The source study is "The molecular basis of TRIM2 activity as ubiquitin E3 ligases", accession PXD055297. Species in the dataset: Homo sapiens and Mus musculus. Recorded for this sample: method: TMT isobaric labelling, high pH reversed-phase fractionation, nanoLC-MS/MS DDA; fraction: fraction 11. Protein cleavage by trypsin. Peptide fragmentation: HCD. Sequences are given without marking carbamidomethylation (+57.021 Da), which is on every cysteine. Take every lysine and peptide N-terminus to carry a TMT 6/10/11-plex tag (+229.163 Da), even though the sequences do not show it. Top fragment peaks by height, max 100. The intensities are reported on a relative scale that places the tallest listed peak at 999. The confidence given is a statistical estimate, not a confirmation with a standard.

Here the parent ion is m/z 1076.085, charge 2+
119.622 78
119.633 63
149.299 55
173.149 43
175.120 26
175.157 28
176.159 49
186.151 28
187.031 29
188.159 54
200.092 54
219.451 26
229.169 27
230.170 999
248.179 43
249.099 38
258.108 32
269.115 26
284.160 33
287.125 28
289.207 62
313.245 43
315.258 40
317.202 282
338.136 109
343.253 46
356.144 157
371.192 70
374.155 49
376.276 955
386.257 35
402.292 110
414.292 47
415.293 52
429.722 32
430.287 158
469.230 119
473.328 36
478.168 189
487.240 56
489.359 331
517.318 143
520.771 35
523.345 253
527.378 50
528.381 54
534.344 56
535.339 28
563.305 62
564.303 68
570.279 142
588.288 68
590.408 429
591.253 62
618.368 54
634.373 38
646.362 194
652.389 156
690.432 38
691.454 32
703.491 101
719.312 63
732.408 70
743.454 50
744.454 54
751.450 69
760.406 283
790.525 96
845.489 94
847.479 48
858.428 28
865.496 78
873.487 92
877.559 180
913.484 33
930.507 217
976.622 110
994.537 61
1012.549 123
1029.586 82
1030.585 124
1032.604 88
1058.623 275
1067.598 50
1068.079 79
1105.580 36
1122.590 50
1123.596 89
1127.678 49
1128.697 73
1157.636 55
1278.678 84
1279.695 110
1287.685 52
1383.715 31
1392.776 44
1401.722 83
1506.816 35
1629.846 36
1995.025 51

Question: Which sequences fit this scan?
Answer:
1) SLSENLGVQENVEFK: secure

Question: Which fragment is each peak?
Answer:
- 376.276: y1
- 523.345: y2
- 652.389: y3
- 751.450: y4
- 865.496: y5
- 994.537: y6
- 1122.590: y7
- 1278.678: y9
- 317.202: b1
- 430.287: b2
- 517.318: b3
- 646.362: b4
- 760.406: b5
- 873.487: b6
- 930.507: b7
- 1029.586: b8
- 1157.636: b9
- 634.373: y3-H2O
- 847.479: y5-H2O
- 1105.580: y7-NH3
- 913.484: b7-NH3
- 1012.549: b8-NH3
- 289.207: a1
- 402.292: a2
- 618.368: a4
- 732.408: a5
- 845.489: a6
- 230.170: cleaved tag

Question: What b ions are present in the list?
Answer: b1, b2, b3, b4, b5, b6, b7, b8 and b9.

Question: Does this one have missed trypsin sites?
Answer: No missed sites.